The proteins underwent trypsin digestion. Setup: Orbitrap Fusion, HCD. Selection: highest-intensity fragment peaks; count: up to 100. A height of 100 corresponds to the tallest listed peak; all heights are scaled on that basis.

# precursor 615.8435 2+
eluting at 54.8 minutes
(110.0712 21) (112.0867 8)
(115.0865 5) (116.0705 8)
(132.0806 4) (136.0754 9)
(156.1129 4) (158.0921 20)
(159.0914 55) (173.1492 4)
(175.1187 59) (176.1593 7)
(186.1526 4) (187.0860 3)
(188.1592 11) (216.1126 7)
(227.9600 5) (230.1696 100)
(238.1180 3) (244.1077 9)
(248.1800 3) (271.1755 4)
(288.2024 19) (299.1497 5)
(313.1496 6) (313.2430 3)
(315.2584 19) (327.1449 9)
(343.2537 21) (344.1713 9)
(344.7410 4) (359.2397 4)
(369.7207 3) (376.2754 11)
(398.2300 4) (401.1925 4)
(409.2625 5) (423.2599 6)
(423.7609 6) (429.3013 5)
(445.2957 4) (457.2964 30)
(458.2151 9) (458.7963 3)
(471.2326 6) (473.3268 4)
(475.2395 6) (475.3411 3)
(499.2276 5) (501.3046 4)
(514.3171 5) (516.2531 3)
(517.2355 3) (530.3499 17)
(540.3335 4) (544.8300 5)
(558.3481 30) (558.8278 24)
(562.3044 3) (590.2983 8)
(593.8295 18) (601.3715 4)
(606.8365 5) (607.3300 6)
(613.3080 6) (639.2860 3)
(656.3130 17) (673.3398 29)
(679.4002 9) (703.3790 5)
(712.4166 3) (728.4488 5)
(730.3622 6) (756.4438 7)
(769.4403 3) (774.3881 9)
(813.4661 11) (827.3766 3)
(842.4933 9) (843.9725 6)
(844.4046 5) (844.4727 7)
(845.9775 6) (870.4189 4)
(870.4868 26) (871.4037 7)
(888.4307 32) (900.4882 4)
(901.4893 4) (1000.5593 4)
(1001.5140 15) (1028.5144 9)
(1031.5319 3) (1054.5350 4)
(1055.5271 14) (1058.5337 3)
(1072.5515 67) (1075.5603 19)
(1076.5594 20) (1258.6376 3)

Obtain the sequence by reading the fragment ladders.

Precursor: m/z 615.8435; charge: 2+; neutral mass: 1229.672 Da.

For the y series, read from the C-terminus and start from water plus a proton (19.018):
y1 175.1187: +156.1009 = R
y ion 475.2395: +300.1208 = maybe H + Y, or N + W; order not shown
y ion 673.3398: +198.1003 = maybe P + T; order not shown
y ion 774.3881: +101.0483 = T
y ion 888.4307: +114.0426 = N
Subtract the last y ion from the whole peptide (MH+): 342.25 = L/I with the terminal +229.16

b series (read from the N-terminus; start 1.007, a proton):
b1 343.2537: +342.2464 = L/I with the terminal +229.16
b2 457.2964: +114.0427 = N
b3 558.3481: +101.0517 = T
b5 756.4438: +198.0957 = maybe P + T; order not shown
b6 813.4661: +57.0223 = G
b7 870.4868: +57.0207 = G
MH+ less water exceeds the last b ion by 342.18, corresponding to maybe R + W; order not shown

From b 870.4868, y 175.1187 and the neutral mass: 186.08 = W

The steps fix [+229.1629]-LNT[198.0957]GGWR, where a mass stands for residues that they leave open. I and L are not distinguished.

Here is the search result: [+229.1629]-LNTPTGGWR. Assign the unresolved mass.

Gap 198.0957 -> PT (198.100)
The peptide's calculated mass is 1229.672 Da.

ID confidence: almost certain, 99%
Fragment assignments: y(1) = 175.12, y(4) = 475.24, y(6) = 673.34, y(7) = 774.39, y(8) = 888.43, b(1) = 343.25, b(2) = 457.30, b(3) = 558.35, b(5) = 756.44, b(6) = 813.47, b(7) = 870.49, y(1)-NH3 = 158.09, y(2)-NH3 = 344.17, y(3)-NH3 = 401.19, y(4)-NH3 = 458.22, y(6)-NH3 = 656.31, y(8)-H2O = 870.42, y(8)-NH3 = 871.40, b(3)-H2O = 540.33, a(1) = 315.26, a(2) = 429.30, a(3) = 530.35, a(5) = 728.45, a(7) = 842.49, parent-H2O(2+) = 606.84, parent-NH3(2+) = 607.33, internal-GW-CO = 216.11, internal-GW = 244.11, internal-NTP = 313.15, internal-PTGGW = 499.23, imm(R-NH3) = 112.09, imm(W) = 159.09, intact tag = 230.17